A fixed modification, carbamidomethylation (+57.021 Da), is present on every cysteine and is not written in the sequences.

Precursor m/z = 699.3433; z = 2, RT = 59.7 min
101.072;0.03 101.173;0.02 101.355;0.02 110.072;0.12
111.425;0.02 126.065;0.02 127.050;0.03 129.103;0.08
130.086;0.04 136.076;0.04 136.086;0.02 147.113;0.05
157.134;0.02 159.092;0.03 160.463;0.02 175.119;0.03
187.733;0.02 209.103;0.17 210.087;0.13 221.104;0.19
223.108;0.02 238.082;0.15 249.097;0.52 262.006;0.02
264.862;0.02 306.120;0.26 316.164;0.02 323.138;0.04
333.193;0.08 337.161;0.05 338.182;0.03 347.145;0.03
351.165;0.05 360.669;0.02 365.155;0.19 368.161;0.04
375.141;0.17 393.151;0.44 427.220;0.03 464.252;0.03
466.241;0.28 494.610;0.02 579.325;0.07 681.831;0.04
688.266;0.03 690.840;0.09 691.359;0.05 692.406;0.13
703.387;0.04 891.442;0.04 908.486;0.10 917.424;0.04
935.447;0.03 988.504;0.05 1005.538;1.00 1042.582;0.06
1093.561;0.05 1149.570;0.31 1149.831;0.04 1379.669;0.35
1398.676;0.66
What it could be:
- [Gln->pyro-Glu]-QHGSPSELIGAYR	0.99
Modifications: cyclisation to pyroglutamate on the N-terminus
Calculated monoisotopic mass: 1396.6735 Da
Mass error: -1.1 ppm
Share of listed intensity explained: 55%
Source protein: Dynein, axonemal, heavy chain 3, isoform D (Dnah3, Q9VZ77)
Species: Drosophila melanogaster
Order not shown by the fragments: Q1-H2, S6-E7, G10-A11
Fragment matches: 101.072 Imm-Q, 110.072 Imm-H, 136.076 Imm-Y, 175.119 y1, 221.104 a2, 249.097 b2, 306.120 b3, 338.182 y2, 365.155 a4, 375.141 b4-H2O, 393.151 b4, 427.220 PSEL internal, 466.241 y4, 579.325 y5, 688.266 b7-H2O, 692.406 y6, 908.486 y8, 988.504 y9-NH3, 1005.538 y9

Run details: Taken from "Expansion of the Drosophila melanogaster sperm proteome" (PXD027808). The material is from Drosophila melanogaster. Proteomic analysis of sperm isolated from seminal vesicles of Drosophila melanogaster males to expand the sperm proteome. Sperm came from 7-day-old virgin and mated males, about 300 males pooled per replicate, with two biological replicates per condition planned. Experimental condition: strain: w1118; material: sperm from seminal vesicles; time: 7 days old; medium: cornmeal medium. Protein cleavage by trypsin. Instrument: Q Exactive.